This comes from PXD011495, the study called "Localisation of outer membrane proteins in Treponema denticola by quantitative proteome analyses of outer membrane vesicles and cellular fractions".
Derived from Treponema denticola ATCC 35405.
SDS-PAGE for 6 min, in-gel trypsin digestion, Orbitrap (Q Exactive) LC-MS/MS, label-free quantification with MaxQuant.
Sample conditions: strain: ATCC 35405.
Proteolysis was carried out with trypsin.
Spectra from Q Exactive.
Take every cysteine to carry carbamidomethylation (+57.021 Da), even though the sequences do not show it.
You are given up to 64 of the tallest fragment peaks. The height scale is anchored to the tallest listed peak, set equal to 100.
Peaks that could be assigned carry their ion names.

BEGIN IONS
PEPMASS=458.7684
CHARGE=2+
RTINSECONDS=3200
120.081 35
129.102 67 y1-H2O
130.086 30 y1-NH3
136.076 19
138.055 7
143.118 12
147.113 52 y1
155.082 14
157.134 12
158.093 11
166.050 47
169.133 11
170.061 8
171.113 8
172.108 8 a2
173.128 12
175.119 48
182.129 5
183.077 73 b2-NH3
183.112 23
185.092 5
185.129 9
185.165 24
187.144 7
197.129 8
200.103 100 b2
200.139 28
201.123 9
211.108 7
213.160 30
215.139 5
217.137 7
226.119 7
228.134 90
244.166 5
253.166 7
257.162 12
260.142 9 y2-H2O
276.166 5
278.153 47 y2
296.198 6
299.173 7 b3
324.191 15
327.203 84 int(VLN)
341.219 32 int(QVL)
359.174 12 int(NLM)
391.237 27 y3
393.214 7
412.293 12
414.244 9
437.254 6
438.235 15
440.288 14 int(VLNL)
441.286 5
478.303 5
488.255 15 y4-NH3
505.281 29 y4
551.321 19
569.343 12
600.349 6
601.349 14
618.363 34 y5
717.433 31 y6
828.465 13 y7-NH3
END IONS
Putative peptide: AQVLNLMK
Reliability: 0.99
Modified residues: none
Chemical formula: C40H73N11O11S
Cleavages seen: 6 of 7
From protein: Oligopeptide/dipeptide ABC transporter, ATP-binding protein (TDE_1271, Q73N84)
Residues: 193-200
Species: Treponema denticola
Observed mass: 915.522 Da